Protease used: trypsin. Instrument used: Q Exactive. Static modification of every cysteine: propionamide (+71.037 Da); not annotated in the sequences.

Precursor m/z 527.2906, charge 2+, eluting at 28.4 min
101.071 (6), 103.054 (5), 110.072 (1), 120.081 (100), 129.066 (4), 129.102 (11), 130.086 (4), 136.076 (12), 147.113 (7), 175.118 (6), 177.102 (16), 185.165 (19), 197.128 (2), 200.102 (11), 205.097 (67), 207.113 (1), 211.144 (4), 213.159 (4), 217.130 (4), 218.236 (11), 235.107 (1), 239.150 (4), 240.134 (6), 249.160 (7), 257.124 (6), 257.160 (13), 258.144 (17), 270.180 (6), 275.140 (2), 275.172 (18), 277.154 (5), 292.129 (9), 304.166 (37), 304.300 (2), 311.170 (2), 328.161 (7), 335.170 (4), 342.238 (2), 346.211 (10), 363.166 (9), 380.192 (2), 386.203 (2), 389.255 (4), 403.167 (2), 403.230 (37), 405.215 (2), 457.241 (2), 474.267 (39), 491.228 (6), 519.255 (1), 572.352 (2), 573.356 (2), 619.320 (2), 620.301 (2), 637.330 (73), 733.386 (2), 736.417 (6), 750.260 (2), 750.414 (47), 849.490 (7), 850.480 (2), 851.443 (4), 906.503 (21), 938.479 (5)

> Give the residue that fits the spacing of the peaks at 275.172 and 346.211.
Peak-to-peak difference 71.039; matches alanine (A), residue mass 71.037.

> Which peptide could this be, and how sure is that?
1. FGVIYAGAQK	firm, 99%

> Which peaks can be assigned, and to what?
101.071: immonium Q; 120.081: immonium F; 129.066: internal AG; 129.102: y1-H2O+; 130.086: y1-NH3+; 136.076: immonium Y; 147.113: y1+; 177.102: a2+; 185.165: internal VI-CO; 200.102: internal AQ; 205.097: b2+; 207.113: internal YA-CO; 213.159: internal VI; 235.107: internal YA; 249.160: internal IY-CO; 257.124: internal GAQ; 257.160: y2-H2O+; 258.144: y2-NH3+; 270.180: internal GVI; 275.172: y2+; 277.154: internal IY; 292.129: internal YAG; 304.166: b3+; 328.161: internal AGAQ; 346.211: y3+; 363.166: internal YAGA; 386.203: y4-NH3+; 403.230: y4+; 405.215: internal IYAG; 457.241: y5-NH3+; 474.267: y5+; 620.301: y6-NH3+; 637.330: y6+; 733.386: y7-NH3+; 750.414: y7+; 849.490: y8+; 906.503: y9+

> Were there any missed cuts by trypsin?
No missed cleavages.

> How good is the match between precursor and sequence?
m/z calculated: 527.2900. Resulting error: +1.1 ppm.

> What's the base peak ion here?
m/z 120.081 is labelled immonium F, which refers to the immonium ion of phenylalanine.

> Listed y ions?
y1, y2, y3, y4, y5, y6, y7, y8 and y9.